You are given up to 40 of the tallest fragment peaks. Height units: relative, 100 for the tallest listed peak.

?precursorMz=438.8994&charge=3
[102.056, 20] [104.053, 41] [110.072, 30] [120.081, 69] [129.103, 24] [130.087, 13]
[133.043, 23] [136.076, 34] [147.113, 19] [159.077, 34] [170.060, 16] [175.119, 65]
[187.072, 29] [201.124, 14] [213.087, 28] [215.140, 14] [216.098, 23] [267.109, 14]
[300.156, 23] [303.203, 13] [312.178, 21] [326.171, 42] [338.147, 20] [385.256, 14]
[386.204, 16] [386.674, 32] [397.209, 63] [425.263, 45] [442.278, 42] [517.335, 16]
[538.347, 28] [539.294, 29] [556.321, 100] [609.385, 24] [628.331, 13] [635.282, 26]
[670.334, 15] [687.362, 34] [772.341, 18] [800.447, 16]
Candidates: {"DALSQLMNGPIR": "firm, 99%"}
Modifications: none; Protein's organism: Homo sapiens; Observed mass: 1313.676 Da
Fragment matches: imm M 104.053 | a2 159.077 | y1 175.119 | b2 187.072 | b3 300.156 | y3 385.256 | y4 442.278 | y5-NH3 539.294 | y5 556.321 | b6 628.331 | y6-NH3 670.334 | y6 687.362 | y7 800.447

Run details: The sample was taken from Homo sapiens. The sample: material: bladder tissue; method: LC-MS/MS, Q Exactive HF. The peptides come from proteins digested with trypsin. The fragmentation method was HCD.